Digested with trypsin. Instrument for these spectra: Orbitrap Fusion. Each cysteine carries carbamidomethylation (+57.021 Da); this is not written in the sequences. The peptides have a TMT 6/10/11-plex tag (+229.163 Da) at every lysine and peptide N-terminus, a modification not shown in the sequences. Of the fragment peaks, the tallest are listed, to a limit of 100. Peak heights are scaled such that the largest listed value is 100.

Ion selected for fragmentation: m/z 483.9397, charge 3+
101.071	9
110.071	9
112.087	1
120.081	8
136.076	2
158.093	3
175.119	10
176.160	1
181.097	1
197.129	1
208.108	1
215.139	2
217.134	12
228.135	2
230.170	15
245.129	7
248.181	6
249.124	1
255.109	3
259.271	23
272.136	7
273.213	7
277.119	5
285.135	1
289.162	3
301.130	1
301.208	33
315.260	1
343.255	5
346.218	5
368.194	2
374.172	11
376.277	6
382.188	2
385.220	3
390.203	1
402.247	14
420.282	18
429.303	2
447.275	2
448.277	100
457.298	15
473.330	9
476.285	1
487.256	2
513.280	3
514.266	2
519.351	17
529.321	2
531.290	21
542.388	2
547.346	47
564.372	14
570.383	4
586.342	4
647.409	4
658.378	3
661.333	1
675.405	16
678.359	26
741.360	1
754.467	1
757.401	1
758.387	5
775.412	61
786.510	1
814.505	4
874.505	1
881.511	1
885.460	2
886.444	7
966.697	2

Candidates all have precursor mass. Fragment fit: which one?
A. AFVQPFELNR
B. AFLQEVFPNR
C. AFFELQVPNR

A fits best. b and y ions matched: 10 for A, 4 for B and 4 for C.

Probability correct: 0.99
Matched peaks:
b2: 448.277
y6: 775.412
b3: 547.346
b1: 301.208
y5: 678.359
y4: 531.290
a2: 420.282
a3: 519.351
b4: 675.405
cleaved tag: 230.170
y3: 402.247
int PF-CO: 217.134
int PFE: 374.172
y1: 175.119
Q immonium: 101.071
F immonium: 120.081
y2-NH3: 272.136
int PF: 245.129
y7-NH3: 886.444
a1: 273.213
y6-NH3: 758.387
int FE: 277.119
a4: 647.409
y3-NH3: 385.220
y2: 289.162
y4-H2O: 513.280
b4-NH3: 658.378
y1-NH3: 158.093
int PFEL: 487.256
int VQ: 228.135
y7-H2O: 885.460
y4-NH3: 514.266
int FE-CO: 249.124
y5-NH3: 661.333
y6-H2O: 757.401
int FEL: 390.203
R-NH3 immonium: 112.087